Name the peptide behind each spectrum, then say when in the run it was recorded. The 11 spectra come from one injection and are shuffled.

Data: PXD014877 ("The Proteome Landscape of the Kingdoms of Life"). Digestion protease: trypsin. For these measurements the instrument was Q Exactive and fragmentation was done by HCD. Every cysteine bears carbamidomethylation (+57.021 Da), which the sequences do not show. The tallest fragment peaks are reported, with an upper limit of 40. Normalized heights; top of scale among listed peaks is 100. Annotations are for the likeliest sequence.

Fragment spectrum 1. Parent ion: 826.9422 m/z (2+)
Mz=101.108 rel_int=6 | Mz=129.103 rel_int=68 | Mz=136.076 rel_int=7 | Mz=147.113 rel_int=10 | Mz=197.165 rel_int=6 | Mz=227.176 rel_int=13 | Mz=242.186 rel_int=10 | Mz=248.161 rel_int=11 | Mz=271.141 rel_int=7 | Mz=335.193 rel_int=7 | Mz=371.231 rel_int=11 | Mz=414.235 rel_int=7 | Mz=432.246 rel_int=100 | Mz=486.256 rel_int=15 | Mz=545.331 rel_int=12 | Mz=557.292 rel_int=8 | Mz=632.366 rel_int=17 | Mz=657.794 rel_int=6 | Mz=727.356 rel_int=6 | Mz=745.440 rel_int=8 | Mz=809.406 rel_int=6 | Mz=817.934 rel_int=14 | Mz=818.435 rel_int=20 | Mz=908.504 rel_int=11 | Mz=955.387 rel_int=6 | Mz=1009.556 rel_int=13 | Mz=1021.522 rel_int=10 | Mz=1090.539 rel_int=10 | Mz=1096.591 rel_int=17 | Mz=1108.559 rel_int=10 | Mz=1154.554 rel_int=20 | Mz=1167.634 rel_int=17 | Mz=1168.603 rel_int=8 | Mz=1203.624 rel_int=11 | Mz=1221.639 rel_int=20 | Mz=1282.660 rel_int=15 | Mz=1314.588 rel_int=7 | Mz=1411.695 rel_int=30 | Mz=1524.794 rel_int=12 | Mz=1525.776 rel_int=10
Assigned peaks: 101.108 -> a1 | 129.103 -> y1-H2O | 136.076 -> imm Y | 147.113 -> y1 | 242.186 -> b2 | 248.161 -> y2 | 335.193 -> y3 | 371.231 -> b3 | 414.235 -> y4-H2O | 432.246 -> y4 | 486.256 -> b4 | 545.331 -> y5 | 557.292 -> b5 | 632.366 -> y6 | 727.356 -> b7-H2O | 745.440 -> y7 | 817.934 -> prec-H2O 2+ | 818.435 -> prec-NH3 2+ | 908.504 -> y8 | 1009.556 -> y9 | 1021.522 -> b9 | 1090.539 -> b10-H2O | 1096.591 -> y10 | 1108.559 -> b10 | 1167.634 -> y11 | 1203.624 -> b11-H2O | 1221.639 -> b11 | 1282.660 -> y12 | 1411.695 -> y13 | 1524.794 -> y14
Peptide: KLEDASTYLSLPSTK
Confidence: very strong, 99%
Recorded at 110.6 min

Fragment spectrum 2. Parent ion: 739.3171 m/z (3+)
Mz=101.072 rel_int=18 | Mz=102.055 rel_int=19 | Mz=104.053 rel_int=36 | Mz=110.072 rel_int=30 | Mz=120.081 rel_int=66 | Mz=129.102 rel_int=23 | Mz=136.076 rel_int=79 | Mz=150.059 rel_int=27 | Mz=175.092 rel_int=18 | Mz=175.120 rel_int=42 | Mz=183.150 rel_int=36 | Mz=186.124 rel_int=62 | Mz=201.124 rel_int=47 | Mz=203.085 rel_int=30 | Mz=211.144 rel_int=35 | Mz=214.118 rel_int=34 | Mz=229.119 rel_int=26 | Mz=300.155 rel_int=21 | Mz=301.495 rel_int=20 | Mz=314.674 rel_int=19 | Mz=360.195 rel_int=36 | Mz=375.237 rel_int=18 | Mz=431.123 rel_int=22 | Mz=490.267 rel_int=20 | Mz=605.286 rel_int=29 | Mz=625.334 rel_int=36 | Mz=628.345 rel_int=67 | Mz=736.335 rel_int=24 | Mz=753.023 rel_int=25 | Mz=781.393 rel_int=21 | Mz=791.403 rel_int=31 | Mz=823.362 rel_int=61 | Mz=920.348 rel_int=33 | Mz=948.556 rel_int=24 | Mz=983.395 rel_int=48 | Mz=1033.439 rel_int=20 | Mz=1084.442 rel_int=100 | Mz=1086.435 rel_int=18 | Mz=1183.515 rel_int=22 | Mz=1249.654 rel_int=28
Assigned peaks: 101.072 -> imm Q | 102.055 -> imm E | 104.053 -> imm M | 175.092 -> a2 | 175.120 -> y1 | 203.085 -> b2 | 375.237 -> y3 | 490.267 -> y4 | 605.286 -> y5 | 736.335 -> y6 | 823.362 -> y7 | 920.348 -> b8 | 983.395 -> y8 | 1033.439 -> b9 | 1084.442 -> y9 | 1183.515 -> y10
Peptide: MAVDEMDQLVTCSMDDTVR
Confidence: very strong, 99%
Recorded at 165.1 min

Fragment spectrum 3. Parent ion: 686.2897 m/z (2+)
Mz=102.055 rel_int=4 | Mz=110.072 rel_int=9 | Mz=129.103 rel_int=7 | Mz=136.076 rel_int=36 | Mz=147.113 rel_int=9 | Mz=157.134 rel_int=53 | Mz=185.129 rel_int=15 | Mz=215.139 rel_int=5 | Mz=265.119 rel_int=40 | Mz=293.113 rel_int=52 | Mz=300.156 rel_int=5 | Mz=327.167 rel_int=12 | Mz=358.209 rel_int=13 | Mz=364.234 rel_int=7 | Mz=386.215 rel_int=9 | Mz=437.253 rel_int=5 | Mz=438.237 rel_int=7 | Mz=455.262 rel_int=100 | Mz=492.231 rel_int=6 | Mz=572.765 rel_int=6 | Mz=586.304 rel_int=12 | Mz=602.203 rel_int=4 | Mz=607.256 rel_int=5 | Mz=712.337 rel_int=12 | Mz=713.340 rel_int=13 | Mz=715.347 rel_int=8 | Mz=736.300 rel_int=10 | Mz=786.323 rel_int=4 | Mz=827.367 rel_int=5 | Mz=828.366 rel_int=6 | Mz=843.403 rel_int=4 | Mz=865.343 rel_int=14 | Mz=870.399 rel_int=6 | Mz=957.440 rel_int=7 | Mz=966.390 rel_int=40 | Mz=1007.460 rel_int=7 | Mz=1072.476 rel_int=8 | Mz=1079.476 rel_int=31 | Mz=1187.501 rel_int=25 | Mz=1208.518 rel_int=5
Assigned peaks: 102.055 -> imm E | 129.103 -> y1-H2O | 136.076 -> imm Y | 147.113 -> y1 | 265.119 -> a2 | 293.113 -> b2 | 492.231 -> y4 | 607.256 -> y5 | 736.300 -> y6 | 865.343 -> y7 | 966.390 -> y8 | 1079.476 -> y9 | 1208.518 -> y10
Peptide: YEITEEDSEEK
Confidence: strong, 90%
Looks chimeric with: AIDDNQEMPPNK/2 at m/z 686.31, with 185.129 -> b2 | 300.156 -> b3 | 358.209 -> y3 | 455.262 -> y4 | 586.304 -> y5 | 715.347 -> y6 | 786.323 -> b7 | 843.403 -> y7 | 1072.476 -> y9 | 1187.501 -> y10
Recorded at 49.8 min

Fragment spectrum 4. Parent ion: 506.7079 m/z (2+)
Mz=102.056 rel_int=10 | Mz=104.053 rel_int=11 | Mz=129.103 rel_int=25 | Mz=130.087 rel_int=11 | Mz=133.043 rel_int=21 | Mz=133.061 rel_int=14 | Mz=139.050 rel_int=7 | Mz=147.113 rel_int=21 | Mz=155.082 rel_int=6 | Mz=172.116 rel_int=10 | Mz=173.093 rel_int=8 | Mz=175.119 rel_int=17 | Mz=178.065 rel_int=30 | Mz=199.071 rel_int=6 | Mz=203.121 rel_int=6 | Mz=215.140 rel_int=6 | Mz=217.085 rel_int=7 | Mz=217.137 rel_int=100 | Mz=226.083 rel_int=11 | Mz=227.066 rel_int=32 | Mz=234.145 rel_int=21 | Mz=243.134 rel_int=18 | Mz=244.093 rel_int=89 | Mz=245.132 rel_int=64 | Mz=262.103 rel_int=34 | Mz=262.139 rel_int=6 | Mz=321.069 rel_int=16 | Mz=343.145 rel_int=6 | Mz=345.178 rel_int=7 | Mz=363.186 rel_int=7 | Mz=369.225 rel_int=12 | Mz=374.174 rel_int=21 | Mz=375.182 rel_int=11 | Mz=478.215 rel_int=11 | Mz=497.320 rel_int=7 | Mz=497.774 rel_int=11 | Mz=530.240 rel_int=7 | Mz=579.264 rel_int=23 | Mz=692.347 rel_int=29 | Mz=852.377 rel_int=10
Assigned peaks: 102.056 -> imm E | 129.103 -> y1-H2O | 130.087 -> y1-NH3 | 133.043 -> a1 | 147.113 -> y1 | 234.145 -> y2 | 321.069 -> b2 | 345.178 -> y3-H2O | 363.186 -> y3 | 478.215 -> y4 | 579.264 -> y5 | 692.347 -> y6 | 852.377 -> y7
Peptide: CCLTDESK
Confidence: very strong, 99%
Recorded at 28.3 min

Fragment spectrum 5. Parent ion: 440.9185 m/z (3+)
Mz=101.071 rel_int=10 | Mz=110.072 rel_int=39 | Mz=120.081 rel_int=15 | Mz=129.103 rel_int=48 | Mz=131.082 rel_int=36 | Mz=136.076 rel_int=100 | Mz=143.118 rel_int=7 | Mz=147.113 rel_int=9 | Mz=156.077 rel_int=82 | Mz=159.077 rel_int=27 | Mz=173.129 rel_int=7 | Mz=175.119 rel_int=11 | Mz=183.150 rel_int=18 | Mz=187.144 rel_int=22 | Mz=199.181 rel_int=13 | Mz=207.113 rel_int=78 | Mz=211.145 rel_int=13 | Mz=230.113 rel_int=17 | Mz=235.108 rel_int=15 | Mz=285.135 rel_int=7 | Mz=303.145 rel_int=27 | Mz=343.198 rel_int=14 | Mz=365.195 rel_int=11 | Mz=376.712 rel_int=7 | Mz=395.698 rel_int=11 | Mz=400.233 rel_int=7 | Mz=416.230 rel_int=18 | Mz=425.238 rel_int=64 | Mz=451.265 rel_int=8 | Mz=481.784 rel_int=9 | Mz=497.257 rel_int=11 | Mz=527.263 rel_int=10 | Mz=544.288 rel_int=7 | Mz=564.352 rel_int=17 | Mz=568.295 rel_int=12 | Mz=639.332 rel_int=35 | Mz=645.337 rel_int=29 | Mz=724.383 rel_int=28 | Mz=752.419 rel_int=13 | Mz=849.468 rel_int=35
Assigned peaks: 101.071 -> imm Q | 110.072 -> imm H | 131.082 -> a2 | 159.077 -> b2 | 175.119 -> y1 | 376.712 -> y7 2+ | 425.238 -> y8 2+ | 481.784 -> y9 2+ | 497.257 -> y4 | 568.295 -> y5 | 639.332 -> y6 | 752.419 -> y7 | 849.468 -> y8
Peptide: SAVTLPLAAHQGR
Confidence: very strong, 99%
Recorded at 85.0 min

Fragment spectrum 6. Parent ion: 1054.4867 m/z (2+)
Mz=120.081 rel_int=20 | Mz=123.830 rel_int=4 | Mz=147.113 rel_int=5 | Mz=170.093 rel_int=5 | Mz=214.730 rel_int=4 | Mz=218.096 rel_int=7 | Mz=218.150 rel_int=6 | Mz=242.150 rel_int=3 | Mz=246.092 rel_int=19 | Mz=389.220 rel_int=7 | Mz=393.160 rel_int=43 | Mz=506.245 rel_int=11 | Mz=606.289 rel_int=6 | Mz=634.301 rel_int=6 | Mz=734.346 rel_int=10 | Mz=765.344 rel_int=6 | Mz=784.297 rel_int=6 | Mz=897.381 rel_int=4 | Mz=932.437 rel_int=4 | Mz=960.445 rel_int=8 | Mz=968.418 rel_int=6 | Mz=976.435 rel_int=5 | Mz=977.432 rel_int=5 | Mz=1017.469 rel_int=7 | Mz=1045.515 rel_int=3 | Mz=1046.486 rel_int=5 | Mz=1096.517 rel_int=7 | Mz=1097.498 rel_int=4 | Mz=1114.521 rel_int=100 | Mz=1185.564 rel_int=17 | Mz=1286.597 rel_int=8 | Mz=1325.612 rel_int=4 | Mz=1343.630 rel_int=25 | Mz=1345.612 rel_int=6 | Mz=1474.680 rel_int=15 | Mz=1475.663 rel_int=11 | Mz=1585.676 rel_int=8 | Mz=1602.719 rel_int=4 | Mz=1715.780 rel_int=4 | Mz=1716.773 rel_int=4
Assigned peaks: 120.081 -> imm F | 147.113 -> y1 | 218.096 -> a2 | 218.150 -> y2 | 242.150 -> internal LQ | 246.092 -> b2 | 389.220 -> internal FLQ | 393.160 -> b3 | 506.245 -> b4 | 606.289 -> y5 | 634.301 -> b5 | 734.346 -> y7 | 765.344 -> b6 | 960.445 -> y9 | 976.435 -> b9-H2O | 977.432 -> b9-NH3 | 1017.469 -> y10 | 1096.517 -> y11-H2O | 1097.498 -> y11-NH3 | 1114.521 -> y11 | 1185.564 -> y12 | 1286.597 -> y13 | 1325.612 -> y14-H2O | 1343.630 -> y14 | 1474.680 -> y15 | 1585.676 -> y16-NH3 | 1602.719 -> y16
Peptide: NMFLQMGTAPGPEGACDLAK
Confidence: very strong, 99%
Recorded at 144.4 min

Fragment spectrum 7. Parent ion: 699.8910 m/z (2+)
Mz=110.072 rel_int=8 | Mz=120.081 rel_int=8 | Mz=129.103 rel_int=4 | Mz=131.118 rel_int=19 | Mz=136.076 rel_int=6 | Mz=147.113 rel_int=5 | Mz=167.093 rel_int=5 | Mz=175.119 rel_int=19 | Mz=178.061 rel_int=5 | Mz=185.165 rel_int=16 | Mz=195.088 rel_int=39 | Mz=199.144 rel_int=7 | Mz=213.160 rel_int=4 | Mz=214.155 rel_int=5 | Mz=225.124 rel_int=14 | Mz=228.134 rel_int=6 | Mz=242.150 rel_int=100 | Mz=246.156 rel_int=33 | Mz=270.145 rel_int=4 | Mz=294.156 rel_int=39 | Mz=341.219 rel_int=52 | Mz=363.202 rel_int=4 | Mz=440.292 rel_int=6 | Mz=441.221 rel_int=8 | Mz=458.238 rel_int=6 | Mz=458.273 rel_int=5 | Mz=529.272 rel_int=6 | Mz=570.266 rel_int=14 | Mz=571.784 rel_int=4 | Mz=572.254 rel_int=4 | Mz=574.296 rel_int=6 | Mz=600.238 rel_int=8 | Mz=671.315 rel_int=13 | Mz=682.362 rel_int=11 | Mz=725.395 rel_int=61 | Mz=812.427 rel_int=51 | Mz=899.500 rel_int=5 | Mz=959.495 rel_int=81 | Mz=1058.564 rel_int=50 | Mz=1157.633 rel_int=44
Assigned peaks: 120.081 -> imm F | 175.119 -> y1 | 199.144 -> internal VV | 214.155 -> a2 | 225.124 -> b2-NH3 | 228.134 -> internal QV | 242.150 -> b2 | 246.156 -> y2 | 341.219 -> b3 | 363.202 -> y7 2+ | 440.292 -> b4 | 458.238 -> y4 | 529.272 -> y5 | 725.395 -> y7 | 812.427 -> y8 | 959.495 -> y9 | 1058.564 -> y10 | 1157.633 -> y11
Peptide: LQVVFSPVAPDAR
Confidence: very strong, 99%
Recorded at 129.6 min

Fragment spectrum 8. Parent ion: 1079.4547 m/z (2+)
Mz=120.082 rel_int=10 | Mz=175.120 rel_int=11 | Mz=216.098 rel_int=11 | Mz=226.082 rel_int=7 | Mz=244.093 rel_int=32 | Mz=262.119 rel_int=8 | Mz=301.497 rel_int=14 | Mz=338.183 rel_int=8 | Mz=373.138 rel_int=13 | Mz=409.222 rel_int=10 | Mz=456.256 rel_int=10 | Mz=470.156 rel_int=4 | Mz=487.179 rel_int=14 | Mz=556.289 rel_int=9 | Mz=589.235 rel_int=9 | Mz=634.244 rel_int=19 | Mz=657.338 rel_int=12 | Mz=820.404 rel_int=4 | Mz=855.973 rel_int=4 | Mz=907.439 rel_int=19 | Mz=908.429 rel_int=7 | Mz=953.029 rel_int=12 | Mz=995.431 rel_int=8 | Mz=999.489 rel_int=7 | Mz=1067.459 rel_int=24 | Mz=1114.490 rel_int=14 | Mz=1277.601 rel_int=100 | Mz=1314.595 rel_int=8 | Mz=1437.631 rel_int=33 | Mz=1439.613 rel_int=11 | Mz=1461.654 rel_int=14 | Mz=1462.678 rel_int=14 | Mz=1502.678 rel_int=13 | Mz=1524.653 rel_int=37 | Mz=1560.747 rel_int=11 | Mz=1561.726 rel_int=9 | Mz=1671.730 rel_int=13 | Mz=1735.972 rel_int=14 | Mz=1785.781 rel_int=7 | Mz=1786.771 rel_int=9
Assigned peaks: 120.082 -> imm F | 175.120 -> y1 | 216.098 -> a2 | 226.082 -> b2-H2O | 244.093 -> b2 | 262.119 -> internal NF | 338.183 -> y2 | 373.138 -> b3 | 409.222 -> y3 | 470.156 -> b4-NH3 | 487.179 -> b4 | 556.289 -> y4 | 634.244 -> b5 | 657.338 -> y5 | 820.404 -> y6 | 907.439 -> y7 | 1067.459 -> y8 | 1277.601 -> y10 | 1437.631 -> y11 | 1524.653 -> y12 | 1671.730 -> y13 | 1785.781 -> y14 | 1786.771 -> y14 isotope
Peptide: NEENFSCPLCSYTFAYR
Confidence: very strong, 99%
Recorded at 143.8 min

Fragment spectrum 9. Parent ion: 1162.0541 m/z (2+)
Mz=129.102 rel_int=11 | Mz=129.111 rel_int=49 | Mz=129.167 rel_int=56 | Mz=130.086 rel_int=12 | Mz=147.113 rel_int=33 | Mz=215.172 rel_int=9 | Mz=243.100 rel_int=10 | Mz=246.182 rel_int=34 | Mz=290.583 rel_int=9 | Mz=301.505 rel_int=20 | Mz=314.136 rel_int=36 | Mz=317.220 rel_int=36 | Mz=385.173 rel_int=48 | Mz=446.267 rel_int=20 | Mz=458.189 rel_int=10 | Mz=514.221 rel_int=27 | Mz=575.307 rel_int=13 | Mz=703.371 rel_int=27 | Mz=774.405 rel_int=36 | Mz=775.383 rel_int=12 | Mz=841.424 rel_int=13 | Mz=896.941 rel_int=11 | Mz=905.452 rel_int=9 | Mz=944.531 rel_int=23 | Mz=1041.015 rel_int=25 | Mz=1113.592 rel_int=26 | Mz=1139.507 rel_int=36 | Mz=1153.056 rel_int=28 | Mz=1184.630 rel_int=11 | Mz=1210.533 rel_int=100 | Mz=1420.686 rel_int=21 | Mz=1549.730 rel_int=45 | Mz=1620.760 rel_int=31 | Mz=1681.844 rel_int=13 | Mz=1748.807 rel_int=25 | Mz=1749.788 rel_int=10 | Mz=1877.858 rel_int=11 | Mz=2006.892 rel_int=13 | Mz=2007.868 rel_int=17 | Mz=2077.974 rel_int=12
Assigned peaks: 129.102 -> y1-H2O | 130.086 -> y1-NH3 | 147.113 -> y1 | 243.100 -> b2 | 246.182 -> y2 | 314.136 -> b3 | 317.220 -> y3 | 385.173 -> b4 | 446.267 -> y4 | 514.221 -> b5 | 575.307 -> y5 | 703.371 -> y7 | 774.405 -> y8 | 841.424 -> y16 2+ | 896.941 -> y17-NH3 2+ | 905.452 -> y17 2+ | 1041.015 -> y20 2+ | 1113.592 -> y11 | 1139.507 -> b10 | 1153.056 -> prec-H2O 2+ | 1184.630 -> y12 | 1210.533 -> b11 | 1420.686 -> b13 | 1549.730 -> b14 | 1620.760 -> b15 | 1681.844 -> y16 | 1748.807 -> b17 | 1877.858 -> b18 | 2006.892 -> b19 | 2077.974 -> b20
Peptide: [+42.0106]-AEAAEQPRDEAPLEAGAEEAVK
Confidence: very strong, 99%
Recorded at 102.0 min

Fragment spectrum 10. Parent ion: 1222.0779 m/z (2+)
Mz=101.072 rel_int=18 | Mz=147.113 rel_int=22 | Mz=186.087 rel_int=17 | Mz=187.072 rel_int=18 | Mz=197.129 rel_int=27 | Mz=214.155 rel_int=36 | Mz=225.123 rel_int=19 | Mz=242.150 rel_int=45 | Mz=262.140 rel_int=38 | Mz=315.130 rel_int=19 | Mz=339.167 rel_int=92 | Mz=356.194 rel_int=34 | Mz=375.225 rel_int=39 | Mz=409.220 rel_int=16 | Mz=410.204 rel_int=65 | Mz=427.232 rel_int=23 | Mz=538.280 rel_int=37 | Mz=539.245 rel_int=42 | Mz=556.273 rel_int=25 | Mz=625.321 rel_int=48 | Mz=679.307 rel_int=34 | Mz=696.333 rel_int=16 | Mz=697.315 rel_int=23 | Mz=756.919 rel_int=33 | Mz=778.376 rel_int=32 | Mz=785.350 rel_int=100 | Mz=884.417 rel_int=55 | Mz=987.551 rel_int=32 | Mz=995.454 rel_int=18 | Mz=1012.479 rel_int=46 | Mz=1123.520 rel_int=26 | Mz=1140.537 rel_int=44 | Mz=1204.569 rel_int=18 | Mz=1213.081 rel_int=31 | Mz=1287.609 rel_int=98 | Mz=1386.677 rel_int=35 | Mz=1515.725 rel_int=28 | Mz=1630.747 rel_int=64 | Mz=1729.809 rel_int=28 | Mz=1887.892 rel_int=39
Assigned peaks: 101.072 -> a1 | 147.113 -> y1 | 186.087 -> internal NA | 187.072 -> internal EG | 214.155 -> a2 | 225.123 -> b2-NH3 | 242.150 -> b2 | 262.140 -> y2 | 315.130 -> internal NAE | 339.167 -> b3-NH3 | 356.194 -> b3 | 375.225 -> y3 | 409.220 -> b4-H2O | 410.204 -> b4-NH3 | 427.232 -> b4 | 539.245 -> b5-NH3 | 556.273 -> b5 | 625.321 -> y5 | 696.333 -> b7-H2O | 697.315 -> b7-NH3 | 785.350 -> y6 | 884.417 -> y7 | 995.454 -> y8-NH3 | 1012.479 -> y8 | 1123.520 -> y9-NH3 | 1140.537 -> y9 | 1213.081 -> prec-H2O 2+ | 1287.609 -> y10 | 1386.677 -> y11 | 1515.725 -> y12 | 1630.747 -> y13 | 1729.809 -> y14 | 1887.892 -> y16
Peptide: QLNAEGTVDEVFQQVCSYLDK
Confidence: very strong, 99%
Recorded at 175.0 min

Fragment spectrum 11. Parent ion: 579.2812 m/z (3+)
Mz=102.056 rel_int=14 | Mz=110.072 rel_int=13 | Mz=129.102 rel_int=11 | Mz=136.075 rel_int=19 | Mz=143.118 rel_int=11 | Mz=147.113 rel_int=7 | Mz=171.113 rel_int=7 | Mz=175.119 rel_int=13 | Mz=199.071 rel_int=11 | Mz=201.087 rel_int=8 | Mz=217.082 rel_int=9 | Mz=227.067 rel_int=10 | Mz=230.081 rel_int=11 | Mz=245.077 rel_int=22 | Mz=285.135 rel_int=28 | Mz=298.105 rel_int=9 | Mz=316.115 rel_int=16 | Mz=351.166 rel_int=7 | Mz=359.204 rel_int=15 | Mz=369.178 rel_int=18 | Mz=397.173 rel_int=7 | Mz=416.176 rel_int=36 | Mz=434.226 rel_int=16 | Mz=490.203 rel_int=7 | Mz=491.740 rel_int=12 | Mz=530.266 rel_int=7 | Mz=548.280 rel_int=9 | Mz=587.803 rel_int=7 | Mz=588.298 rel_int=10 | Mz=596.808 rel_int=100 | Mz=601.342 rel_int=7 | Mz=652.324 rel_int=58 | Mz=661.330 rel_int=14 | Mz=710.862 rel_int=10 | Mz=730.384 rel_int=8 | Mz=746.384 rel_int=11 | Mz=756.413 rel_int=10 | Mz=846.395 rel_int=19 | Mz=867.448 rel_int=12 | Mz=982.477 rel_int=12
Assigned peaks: 102.056 -> a1 | 110.072 -> imm H | 143.118 -> internal AV-CO | 171.113 -> internal AV | 175.119 -> y1 | 217.082 -> a2 | 227.067 -> b2-H2O | 245.077 -> b2 | 298.105 -> b3-H2O | 316.115 -> b3 | 359.204 -> y3 | 397.173 -> b4-H2O | 434.226 -> y7 2+ | 491.740 -> y8 2+ | 548.280 -> y9 2+ | 587.803 -> y10-H2O 2+ | 588.298 -> y10-NH3 2+ | 596.808 -> y10 2+ | 601.342 -> y5 | 652.324 -> y11-H2O 2+ | 661.330 -> y11 2+ | 710.862 -> y12 2+ | 730.384 -> y6 | 746.384 -> y13 2+ | 867.448 -> y7 | 982.477 -> y8
Peptide: EDAVEPIDHENKPSR
Confidence: very strong, 99%
Recorded at 41.2 min